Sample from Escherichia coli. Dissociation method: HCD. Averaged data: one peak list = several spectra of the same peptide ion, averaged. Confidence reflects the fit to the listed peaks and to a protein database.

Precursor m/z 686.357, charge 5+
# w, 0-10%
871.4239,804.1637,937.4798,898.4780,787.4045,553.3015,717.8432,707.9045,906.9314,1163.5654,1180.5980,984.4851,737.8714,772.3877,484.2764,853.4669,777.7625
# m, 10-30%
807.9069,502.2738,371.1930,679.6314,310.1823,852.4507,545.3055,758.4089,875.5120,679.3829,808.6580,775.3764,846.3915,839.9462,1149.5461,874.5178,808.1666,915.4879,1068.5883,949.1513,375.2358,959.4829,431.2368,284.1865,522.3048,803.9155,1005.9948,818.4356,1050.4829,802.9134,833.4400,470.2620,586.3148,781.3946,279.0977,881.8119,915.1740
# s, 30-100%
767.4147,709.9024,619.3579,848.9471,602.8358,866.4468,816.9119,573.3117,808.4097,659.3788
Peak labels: 375.2358 y3 +SLR | 522.3048 y4 +F | 619.3579 y5 +P | 310.1823 y5^2 | 553.3015 y9^2 | 602.8358 y10^2 +V | 659.3788 y11^2 +I | 709.9024 y12^2 +T | 767.4147 y13^2 +D | 848.9471 y14^2 +Y | 898.4780 y15^2 +V | 1180.5980 y21^2 | 787.4045 y21^3 | 949.1513 y25^3 | 371.1930 b4 | 470.2620 b5 +V | 1068.5883 b10 | 737.8714 b14^2 | 781.3946 b15^2 +S | 816.9119 b16^2 +A | 866.4468 b17^2 +V | 758.4089 y13-18^2 | 839.9462 y14-18^2 | 772.3877 b15-18^2 | 807.9069 b16-18^2 | 279.0977 internal YD | 808.4097 b16-18^2+i
Candidate: VVGDVIGKYHPHGDSAVYDTIVRMAQPFSLR [98%]
Chemical formula: C154H239N43O44S; Theoretical neutral mass: 3426.7507 Da; Matched intensity: 62%; Source protein: DNA gyrase subunit A (gyrA, P0AES4); Taxon: Escherichia coli; Order taken from the database: V1-D4, G7-H10, P11-D14, R23-Q26, S29-R31